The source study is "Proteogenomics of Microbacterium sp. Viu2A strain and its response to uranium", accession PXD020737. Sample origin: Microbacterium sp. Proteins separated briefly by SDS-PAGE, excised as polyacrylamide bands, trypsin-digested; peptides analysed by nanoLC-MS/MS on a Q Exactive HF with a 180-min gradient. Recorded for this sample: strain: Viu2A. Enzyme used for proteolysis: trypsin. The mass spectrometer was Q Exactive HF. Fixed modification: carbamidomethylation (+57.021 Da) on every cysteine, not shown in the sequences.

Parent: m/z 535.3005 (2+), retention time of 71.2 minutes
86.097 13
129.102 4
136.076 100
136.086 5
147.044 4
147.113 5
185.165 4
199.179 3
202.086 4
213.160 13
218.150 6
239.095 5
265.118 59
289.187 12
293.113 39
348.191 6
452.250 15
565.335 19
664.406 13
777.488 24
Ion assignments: 136.076 -> Y immonium, 265.118 -> a2, 293.113 -> b2, 777.488 -> y7, 565.335 -> y5, 452.250 -> y4, 86.097 -> L/I immonium, 664.406 -> y6, 213.160 -> internal-LV, 289.187 -> y3, 348.191 -> internal-IYA, 218.150 -> y2, 147.113 -> y1, 129.102 -> y1-H2O, 185.165 -> internal-LV-CO
Best candidate: YELVIYAAK - 0.99
Mods: none
Theoretical neutral mass: 1068.5855 Da
Mass error: +0.8 ppm
Bonds covered: 7 of 8
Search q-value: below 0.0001
Protein: DNA-directed RNA polymerase subunit omega (rpoZ, A0A4Y4BA48)
Protein positions: 24-32
Observed mass: 1068.586 Da